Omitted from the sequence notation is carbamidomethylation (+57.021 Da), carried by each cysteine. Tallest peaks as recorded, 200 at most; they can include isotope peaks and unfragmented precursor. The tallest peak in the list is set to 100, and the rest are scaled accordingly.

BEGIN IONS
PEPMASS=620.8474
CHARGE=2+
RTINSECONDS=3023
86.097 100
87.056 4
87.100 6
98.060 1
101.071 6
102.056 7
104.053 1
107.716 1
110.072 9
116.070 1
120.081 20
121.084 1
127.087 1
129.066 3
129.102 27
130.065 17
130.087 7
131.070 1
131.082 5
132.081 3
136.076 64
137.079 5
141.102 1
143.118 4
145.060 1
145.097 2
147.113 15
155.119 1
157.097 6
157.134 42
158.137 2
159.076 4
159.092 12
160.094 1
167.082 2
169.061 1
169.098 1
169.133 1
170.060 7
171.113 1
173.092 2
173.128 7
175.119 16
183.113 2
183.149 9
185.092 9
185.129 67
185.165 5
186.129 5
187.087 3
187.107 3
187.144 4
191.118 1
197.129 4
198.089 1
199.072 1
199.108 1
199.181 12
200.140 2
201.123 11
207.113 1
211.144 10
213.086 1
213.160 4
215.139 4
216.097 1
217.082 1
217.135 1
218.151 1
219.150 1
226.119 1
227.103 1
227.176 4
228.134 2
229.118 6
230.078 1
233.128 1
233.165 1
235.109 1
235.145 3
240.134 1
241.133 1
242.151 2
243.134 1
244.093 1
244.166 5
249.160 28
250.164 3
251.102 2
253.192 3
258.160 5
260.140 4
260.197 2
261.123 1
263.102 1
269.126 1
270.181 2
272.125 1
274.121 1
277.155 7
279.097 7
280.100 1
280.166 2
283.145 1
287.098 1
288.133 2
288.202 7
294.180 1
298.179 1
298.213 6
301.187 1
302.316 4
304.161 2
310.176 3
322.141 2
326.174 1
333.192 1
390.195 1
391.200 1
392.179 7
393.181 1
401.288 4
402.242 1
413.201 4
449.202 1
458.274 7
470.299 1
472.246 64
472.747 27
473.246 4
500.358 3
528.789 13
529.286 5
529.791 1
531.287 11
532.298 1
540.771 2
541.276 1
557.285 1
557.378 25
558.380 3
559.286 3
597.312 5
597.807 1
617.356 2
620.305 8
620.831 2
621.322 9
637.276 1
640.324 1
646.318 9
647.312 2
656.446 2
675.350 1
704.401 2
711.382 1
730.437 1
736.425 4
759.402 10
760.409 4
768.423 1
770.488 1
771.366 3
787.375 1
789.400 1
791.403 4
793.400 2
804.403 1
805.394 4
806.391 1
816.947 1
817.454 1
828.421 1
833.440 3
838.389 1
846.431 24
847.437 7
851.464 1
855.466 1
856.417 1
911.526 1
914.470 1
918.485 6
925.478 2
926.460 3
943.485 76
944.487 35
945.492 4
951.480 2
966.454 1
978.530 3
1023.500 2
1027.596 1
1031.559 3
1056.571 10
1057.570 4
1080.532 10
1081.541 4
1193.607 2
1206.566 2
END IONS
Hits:
#1 AILPSLDNIER | confident
Mods: none | Molecular formula: C54H93N15O18 | Mass error: -1.7 ppm | Intensity explained: 55% | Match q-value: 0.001 | Precursor neutral mass: 1239.680 Da | Residues whose order the peaks leave open: A1-I2, N8-I9
Labelled peaks: 86.10 Imm-L/I, 87.06 Imm-N, 87.10 Imm-L/I isotope, 102.06 Imm-E, 157.10 internal PS-CO, 157.13 a2, 158.14 a2 isotope, 167.08 internal PS-H2O, 173.13 internal SL-CO, 175.12 y1, 183.11 internal SL-H2O, 183.15 internal LP-CO, 185.09 internal PS, 185.13 b2, 199.18 internal IL-CO, 200.14 internal NI-CO, 201.12 internal SL, 211.14 internal LP, 215.14 internal IE-CO, 227.18 internal IL, 228.13 internal NI, 229.12 internal LD, 230.08 internal DN, 243.13 internal IE, 280.17 internal LPS-H2O, 298.18 internal LPS, 298.21 b3, 304.16 y2, 413.20 internal PSLD, 472.25 y8++, 472.75 y8++ isotope, 473.25 y8++ 2nd isotope, 528.79 y9++, 529.29 y9++ isotope, 529.79 y9++ 2nd isotope, 531.29 y4, 646.32 y5, 759.40 y6, 760.41 y6 isotope, 828.42 y7-H2O, 846.43 y7, 847.44 y7 isotope, 925.48 y8-H2O, 926.46 y8-NH3, 943.49 y8, 944.49 y8 isotope, 945.49 y8 2nd isotope, 1056.57 y9, 1057.57 y9 isotope

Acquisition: Protease for the digest: trypsin.